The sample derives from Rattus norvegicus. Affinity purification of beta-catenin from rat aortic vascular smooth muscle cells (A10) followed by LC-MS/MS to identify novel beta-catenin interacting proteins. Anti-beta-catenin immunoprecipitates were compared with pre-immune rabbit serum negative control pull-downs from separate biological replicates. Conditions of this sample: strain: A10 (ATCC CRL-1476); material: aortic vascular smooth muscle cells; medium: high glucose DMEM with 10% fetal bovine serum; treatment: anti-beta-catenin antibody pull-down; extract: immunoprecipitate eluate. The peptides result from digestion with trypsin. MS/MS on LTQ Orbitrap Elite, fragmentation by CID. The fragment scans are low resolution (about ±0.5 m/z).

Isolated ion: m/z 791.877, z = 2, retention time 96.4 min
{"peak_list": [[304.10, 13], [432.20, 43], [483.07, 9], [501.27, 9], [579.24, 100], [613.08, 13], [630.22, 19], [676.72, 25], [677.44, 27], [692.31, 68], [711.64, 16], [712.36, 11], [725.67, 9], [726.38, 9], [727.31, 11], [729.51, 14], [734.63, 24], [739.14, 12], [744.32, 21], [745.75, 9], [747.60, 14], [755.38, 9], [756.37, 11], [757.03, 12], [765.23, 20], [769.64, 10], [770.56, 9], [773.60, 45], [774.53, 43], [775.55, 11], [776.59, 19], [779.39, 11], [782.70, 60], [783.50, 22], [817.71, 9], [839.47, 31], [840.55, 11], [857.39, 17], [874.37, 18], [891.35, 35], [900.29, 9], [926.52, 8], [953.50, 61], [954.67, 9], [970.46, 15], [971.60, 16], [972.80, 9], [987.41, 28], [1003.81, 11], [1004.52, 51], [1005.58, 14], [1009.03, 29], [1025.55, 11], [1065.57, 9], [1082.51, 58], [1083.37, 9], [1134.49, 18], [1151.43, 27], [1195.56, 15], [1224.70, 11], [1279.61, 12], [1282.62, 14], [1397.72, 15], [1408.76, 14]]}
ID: [+57.0215]-GADSLENFLFQER, probability 75% or another sequence or form, probability 25%
Measured neutral mass: 1581.739 Da
Labelled peaks: 579.24: y4 | 692.31: y5 | 953.50: y7 | 782.70: prec-H2O 2+ | 1082.51: y8 | 1004.52: b9 | 432.20: y3 | 891.35: b8 | 839.47: y6 | 987.41: b9-NH3 | 1151.43: b10 | 744.32: b7 | 630.22: b6 | 1134.49: b10-NH3 | 874.37: b8-NH3 | 1195.56: y9 | 1397.72: y11 | 1005.58: b9 M+1 | 1408.76: b12 | 1282.62: y10 | 304.10: y2 | 1279.61: b11 | 840.55: y6 M+1 | 727.31: b7-NH3 | 1083.37: y8 M+1 | 501.27: b5 | 954.67: y7 M+1